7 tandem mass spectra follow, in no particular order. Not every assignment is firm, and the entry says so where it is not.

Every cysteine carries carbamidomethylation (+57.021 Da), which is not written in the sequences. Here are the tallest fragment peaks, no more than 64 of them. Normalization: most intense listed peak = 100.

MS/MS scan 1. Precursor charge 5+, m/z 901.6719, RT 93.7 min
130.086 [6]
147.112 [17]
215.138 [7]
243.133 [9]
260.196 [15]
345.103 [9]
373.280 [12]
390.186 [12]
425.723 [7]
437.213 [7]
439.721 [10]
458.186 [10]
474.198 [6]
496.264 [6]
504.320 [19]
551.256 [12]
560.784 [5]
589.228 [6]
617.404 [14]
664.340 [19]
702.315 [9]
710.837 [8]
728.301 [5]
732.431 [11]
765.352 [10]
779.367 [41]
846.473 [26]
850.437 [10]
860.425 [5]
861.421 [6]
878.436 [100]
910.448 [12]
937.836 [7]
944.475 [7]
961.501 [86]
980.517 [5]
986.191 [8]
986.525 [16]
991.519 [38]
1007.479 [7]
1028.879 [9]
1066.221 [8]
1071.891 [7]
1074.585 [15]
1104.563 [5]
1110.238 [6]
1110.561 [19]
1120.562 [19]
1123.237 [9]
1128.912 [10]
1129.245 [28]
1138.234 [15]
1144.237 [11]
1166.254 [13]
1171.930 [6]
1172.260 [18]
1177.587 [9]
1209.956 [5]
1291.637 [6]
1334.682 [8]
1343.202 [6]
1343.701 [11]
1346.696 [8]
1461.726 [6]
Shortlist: no reliable match
Observed mass: 4503.323 Da

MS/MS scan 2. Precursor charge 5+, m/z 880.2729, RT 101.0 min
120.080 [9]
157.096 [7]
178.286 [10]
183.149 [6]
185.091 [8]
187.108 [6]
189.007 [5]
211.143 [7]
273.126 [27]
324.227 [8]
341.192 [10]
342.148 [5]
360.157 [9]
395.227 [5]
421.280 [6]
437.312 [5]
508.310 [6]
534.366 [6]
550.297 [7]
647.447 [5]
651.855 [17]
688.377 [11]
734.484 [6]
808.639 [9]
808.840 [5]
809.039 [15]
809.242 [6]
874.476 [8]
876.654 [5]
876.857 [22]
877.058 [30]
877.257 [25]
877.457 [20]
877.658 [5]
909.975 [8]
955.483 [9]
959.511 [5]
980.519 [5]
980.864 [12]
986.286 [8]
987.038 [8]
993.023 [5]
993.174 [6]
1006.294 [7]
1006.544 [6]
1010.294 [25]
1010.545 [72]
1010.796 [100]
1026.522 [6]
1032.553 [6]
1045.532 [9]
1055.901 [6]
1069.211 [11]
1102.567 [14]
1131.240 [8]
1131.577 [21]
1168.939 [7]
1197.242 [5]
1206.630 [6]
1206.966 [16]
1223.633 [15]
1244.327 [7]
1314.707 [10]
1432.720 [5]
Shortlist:
- [Acetyl]-MVSPPLLIISVAGTIECKPDHLLWRPGSTSPQSVSFLHGK (good)
Chemical formula: C199H318N52O56S2
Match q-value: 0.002
Protein match: Isoform 2 of Teneurin-2 (TENM2, Q9NT68-2)
Observed mass: 4396.328 Da
Order taken from the database: M1-V2, P4-L6, S10-V11, T14-K18, P19-S30, P31-Q32, S33-V34, S35-L37, H38-K40
Explained peaks:
120.080 [9] immonium F
157.096 [7] unknown
178.286 [10] unknown
183.149 [6] unknown
185.091 [8] unknown
187.108 [6] y2-NH3
189.007 [5] unknown
211.143 [7] unknown
273.126 [27] b2
324.227 [8] int PLL
341.192 [10] y3
342.148 [5] b3-H2O
360.157 [9] b3
395.227 [5] int SPPL
421.280 [6] int PPLL
437.312 [5] int PLLI
508.310 [6] unknown
534.366 [6] int PPLLI
550.297 [7] y10++
647.447 [5] int PPLLII
651.855 [17] unknown
688.377 [11] y6
734.484 [6] unknown
808.639 [9] unknown
808.840 [5] unknown
809.039 [15] unknown
809.242 [6] unknown
874.476 [8] y8
876.654 [5] unknown
876.857 [22] precursor-NH3^5
877.058 [30] precursor-NH3^5 isotope
877.257 [25] precursor-NH3^5 2nd isotope
877.457 [20] precursor-NH3^5 3rd isotope
877.658 [5] unknown
909.975 [8] unknown
955.483 [9] unknown
959.511 [5] unknown
980.519 [5] unknown
980.864 [12] unknown
986.286 [8] unknown
987.038 [8] unknown
993.023 [5] unknown
993.174 [6] unknown
1006.294 [7] unknown
1006.544 [6] unknown
1010.294 [25] unknown
1010.545 [72] unknown
1010.796 [100] unknown
1026.522 [6] y27+++
1032.553 [6] unknown
1045.532 [9] y28+++
1055.901 [6] unknown
1069.211 [11] y29+++
1102.567 [14] unknown
1131.240 [8] y31+++
1131.577 [21] y31+++ isotope
1168.939 [7] y32+++
1197.242 [5] unknown
1206.630 [6] y33+++
1206.966 [16] y33+++ isotope
1223.633 [15] y22++
1244.327 [7] y34+++
1314.707 [10] unknown
1432.720 [5] unknown

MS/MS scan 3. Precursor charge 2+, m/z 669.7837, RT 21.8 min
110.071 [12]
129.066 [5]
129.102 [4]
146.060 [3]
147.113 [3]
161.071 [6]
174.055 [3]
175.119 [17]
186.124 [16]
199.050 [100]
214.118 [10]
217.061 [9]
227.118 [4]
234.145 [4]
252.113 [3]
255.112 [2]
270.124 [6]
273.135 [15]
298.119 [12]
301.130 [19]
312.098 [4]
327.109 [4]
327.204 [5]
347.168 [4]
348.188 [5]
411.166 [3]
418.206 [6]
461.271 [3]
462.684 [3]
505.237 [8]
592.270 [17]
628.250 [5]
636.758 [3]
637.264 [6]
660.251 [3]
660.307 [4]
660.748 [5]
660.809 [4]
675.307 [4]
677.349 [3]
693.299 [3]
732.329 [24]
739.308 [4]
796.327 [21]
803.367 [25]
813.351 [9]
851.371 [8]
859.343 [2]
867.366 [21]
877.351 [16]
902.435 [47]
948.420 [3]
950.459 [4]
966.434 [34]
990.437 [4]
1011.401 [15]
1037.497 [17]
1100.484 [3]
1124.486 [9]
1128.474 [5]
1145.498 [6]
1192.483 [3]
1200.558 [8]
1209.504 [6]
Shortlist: unknown
Observed mass: 1337.553 Da

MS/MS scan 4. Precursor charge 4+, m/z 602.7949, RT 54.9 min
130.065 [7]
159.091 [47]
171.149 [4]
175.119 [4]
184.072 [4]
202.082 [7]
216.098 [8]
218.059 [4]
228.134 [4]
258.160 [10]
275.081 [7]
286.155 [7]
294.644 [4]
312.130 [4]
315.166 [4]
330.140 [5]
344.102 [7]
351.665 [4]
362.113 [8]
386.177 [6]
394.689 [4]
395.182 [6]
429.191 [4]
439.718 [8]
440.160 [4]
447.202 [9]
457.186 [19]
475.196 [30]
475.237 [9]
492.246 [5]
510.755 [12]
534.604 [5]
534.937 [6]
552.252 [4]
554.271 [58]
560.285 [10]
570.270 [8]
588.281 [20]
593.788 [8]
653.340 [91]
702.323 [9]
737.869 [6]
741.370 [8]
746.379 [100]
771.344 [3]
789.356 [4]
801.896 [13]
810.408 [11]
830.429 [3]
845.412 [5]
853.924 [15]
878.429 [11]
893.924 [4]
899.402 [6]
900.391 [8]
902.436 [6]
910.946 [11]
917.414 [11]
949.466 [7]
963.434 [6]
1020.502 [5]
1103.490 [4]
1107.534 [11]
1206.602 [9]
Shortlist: unknown
Observed mass: 2407.150 Da

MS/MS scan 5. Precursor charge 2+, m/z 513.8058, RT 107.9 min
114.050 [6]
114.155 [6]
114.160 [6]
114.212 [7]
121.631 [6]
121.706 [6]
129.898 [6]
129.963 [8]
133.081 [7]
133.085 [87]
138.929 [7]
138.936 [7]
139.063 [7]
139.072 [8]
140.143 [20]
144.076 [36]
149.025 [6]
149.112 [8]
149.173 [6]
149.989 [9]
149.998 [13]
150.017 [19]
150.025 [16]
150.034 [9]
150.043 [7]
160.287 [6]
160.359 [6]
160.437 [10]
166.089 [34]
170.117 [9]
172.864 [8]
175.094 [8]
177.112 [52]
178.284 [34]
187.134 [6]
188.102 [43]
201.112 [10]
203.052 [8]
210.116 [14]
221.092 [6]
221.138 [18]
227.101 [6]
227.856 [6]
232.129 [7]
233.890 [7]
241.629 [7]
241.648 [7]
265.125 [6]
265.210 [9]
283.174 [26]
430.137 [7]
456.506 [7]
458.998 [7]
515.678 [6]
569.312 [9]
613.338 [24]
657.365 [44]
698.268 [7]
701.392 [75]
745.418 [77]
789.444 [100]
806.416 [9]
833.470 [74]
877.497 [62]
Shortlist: none found
Observed mass: 1025.597 Da

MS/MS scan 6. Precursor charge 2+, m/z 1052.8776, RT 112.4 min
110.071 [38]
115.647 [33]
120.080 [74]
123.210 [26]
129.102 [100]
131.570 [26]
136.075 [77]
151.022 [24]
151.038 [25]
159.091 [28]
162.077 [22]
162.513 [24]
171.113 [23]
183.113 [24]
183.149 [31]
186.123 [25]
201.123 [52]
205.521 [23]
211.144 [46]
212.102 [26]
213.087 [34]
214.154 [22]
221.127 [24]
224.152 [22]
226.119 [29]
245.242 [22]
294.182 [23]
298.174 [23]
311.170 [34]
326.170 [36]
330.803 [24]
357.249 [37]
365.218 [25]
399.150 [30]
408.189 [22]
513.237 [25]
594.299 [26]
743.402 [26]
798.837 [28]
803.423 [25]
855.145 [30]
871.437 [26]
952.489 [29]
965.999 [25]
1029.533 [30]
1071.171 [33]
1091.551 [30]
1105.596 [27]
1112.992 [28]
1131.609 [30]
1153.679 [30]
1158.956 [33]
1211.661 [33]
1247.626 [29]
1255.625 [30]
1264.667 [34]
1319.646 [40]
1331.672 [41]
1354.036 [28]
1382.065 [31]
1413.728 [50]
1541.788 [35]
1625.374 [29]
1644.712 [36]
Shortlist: none found
Observed mass: 2103.741 Da

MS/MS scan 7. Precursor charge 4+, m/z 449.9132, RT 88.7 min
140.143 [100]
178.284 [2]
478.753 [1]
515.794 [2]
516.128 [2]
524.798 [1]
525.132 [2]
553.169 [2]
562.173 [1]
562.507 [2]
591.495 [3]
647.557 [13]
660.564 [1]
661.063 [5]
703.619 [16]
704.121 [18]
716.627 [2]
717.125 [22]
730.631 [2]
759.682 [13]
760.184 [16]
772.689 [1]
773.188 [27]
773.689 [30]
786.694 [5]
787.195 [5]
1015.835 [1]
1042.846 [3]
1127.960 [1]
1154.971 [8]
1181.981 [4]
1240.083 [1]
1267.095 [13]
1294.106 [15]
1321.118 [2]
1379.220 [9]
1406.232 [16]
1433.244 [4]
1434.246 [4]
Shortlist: unassigned
Observed mass: 1795.624 Da

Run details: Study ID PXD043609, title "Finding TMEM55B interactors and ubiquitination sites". Sample: Homo sapiens. Sample details: strain: U2OS; material: cells; genotype: overexpression of TMEM55B-GFP; extract: GFP immunoprecipitation, gel bands. Digestion protease: trypsin. Instrument: Orbitrap Fusion Lumos; fragmentation: HCD.